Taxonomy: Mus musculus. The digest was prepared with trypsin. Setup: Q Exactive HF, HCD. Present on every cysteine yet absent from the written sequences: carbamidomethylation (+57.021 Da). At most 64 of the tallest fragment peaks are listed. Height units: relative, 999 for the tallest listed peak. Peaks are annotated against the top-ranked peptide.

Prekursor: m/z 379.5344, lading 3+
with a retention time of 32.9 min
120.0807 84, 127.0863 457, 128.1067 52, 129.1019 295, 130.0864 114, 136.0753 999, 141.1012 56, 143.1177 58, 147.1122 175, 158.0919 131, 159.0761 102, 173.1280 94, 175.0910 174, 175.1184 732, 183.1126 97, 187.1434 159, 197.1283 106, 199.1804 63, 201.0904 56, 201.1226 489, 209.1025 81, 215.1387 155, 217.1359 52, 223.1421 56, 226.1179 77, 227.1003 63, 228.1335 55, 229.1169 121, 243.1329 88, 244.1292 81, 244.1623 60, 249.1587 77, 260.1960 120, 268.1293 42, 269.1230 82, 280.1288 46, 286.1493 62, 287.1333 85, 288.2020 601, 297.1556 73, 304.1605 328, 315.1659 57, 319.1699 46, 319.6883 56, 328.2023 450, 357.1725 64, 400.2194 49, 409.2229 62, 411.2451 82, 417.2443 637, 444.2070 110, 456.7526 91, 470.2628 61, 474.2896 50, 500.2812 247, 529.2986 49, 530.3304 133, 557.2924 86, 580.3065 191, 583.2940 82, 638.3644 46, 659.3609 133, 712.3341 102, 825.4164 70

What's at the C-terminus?
Residue: arginine (R).

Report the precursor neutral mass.
The expression (m/z − 1.00728) × 3 evaluates to 1135.581 Da.

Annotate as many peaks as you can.
175.1184	y1 +R
288.2020	y2 +L
417.2443	y3 +E
580.3065	y4 +Y
201.1226	b2 +SI
557.2924	b5 +IDQ
158.0919	y1-NH3
400.2194	y3-NH3
183.1126	b2-H2O
173.1280	a2
529.2986	a5
215.1387	EL-CO internal
229.1169	ID internal
243.1329	EL internal
357.1725	IDQ internal
470.2628	IIDQ internal
136.0753	imm. Y

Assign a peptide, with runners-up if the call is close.
SIIDQYELR
P(correct): 95%
Other contenders: DKAELYLER (5%)
The evidence is split between these peptides.